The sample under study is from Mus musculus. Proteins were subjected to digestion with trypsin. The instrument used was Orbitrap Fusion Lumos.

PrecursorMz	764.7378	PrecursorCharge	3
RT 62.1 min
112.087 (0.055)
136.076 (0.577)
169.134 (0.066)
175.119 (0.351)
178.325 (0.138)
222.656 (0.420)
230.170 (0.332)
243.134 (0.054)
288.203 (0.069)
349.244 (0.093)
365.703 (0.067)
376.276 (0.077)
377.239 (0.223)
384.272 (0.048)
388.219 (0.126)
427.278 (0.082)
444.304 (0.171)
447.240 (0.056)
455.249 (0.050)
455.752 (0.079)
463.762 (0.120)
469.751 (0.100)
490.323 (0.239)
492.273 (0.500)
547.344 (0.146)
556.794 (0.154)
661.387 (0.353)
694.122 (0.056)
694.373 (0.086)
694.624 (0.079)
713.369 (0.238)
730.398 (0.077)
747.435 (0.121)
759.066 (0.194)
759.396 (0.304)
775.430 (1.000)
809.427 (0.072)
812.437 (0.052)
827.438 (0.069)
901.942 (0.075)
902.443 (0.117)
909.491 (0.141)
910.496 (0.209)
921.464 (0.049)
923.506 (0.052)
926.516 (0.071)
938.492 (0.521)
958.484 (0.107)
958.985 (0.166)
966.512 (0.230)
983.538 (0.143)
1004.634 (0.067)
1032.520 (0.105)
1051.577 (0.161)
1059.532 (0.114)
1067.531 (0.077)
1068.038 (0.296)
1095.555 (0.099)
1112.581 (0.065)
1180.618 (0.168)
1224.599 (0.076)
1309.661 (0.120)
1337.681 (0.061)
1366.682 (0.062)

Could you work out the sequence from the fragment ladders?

Neutral precursor mass: 2291.192 Da, from m/z 764.7378 at charge 3+.

For the y series, read from the C-terminus and start from water plus a proton (19.018):
y1 175.119: +156.101 = R
y3 444.304: +269.185 = a gap that may be L/I + R (this step gives no order)
y(n) 730.398: +286.094 = a stretch of undetermined residues
y(n) 926.516: +196.118 = a gap that may be P + V (this step gives no order)
y(n) 983.538: +57.022 = G
y(n) 1112.581: +129.043 = E
The whole peptide (MH+) lies 1179.62 above the last y ion, matching a stretch of undetermined residues

Here is the b series, read from the N-terminus and starting from a proton (1.007):
b1 377.239: +376.232 = F with the terminal +229.16
b2 490.323: +113.084 = L/I
b3 547.344: +57.021 = G
b4 661.387: +114.043 = N
b5 775.430: +114.043 = N
b6 938.492: +163.062 = Y
b7 1051.577: +113.085 = L/I
b8 1180.618: +129.041 = E
b9 1309.661: +129.043 = E
b10 1366.682: +57.021 = G

What the steps support is (+229.16)-FLGNNYLEEG[196.118 Da][286.094 Da][269.185 Da]R; they leave the rest open. Each L may be isoleucine.

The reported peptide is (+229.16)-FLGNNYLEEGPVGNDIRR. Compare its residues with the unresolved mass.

196.118 Da is PV, whose residues add up to 196.121.
286.094 Da is GND, whose residues add up to 286.091.
269.185 Da is IR, whose residues add up to 269.185.
Its calculated mass is 2291.186 Da, and the precursor gives 2291.192.

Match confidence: 0.99
Assigned peaks:
imm R-NH3: 112.09
imm Y: 136.08
y_1: 175.12
y_3++: 222.66
tag ion: 230.17
internal LE: 243.13
a_1: 349.24
y_6++: 365.70
b_1: 377.24
y_3-NH3: 427.28
y_3: 444.30
y_8-NH3++: 455.25
y_8++: 463.76
b_2: 490.32
y_9++: 492.27
b_3: 547.34
y_10++: 556.79
b_4: 661.39
y_6-NH3: 713.37
y_6: 730.40
a_5: 747.44
parent-NH3+++: 759.07
y_13++: 759.40
b_5: 775.43
y_7-NH3: 812.44
y_16++: 901.94
y_16++ M+1: 902.44
y_8-NH3: 909.49
a_6: 910.50
b_6-NH3: 921.46
y_8: 926.52
b_6: 938.49
y_17++: 958.48
y_17++ M+1: 958.99
y_9-NH3: 966.51
y_9: 983.54
b_7: 1051.58
y_10-NH3: 1095.56
y_10: 1112.58
b_8: 1180.62
y_11-NH3: 1224.60
b_9: 1309.66
y_12-NH3: 1337.68
b_10: 1366.68